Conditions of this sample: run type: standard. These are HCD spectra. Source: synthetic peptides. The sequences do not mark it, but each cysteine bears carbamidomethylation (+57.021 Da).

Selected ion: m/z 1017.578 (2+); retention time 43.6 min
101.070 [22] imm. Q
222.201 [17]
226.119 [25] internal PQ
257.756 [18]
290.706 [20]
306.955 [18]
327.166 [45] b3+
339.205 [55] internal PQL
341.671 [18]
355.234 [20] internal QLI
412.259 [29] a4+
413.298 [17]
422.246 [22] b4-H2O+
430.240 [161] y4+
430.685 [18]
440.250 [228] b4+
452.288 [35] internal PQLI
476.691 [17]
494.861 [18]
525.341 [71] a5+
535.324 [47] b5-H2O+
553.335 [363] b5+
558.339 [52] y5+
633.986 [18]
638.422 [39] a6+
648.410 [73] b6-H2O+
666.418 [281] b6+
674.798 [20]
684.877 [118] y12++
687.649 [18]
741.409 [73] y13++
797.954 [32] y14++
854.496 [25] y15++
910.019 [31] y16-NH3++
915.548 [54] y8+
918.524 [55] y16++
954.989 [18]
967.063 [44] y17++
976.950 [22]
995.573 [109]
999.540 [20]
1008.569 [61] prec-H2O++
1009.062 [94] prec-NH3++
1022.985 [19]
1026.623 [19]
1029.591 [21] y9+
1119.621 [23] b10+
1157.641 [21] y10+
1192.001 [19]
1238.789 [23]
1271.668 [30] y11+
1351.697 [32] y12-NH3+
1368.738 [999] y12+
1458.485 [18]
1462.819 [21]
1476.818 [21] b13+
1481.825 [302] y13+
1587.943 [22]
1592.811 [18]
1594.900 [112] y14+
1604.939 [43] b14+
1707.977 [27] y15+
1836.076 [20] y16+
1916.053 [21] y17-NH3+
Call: TPQLIIPNQNPFLKPTGR 99%
Molecular formula: C93H152N26O25 | Calculated mass: 2033.1422 Da | Intensity explained: 88% | Bond coverage: 12 of 17 | Observed mass: 2033.141 Da | Stretches of unproven order: P11-L13, P15-R18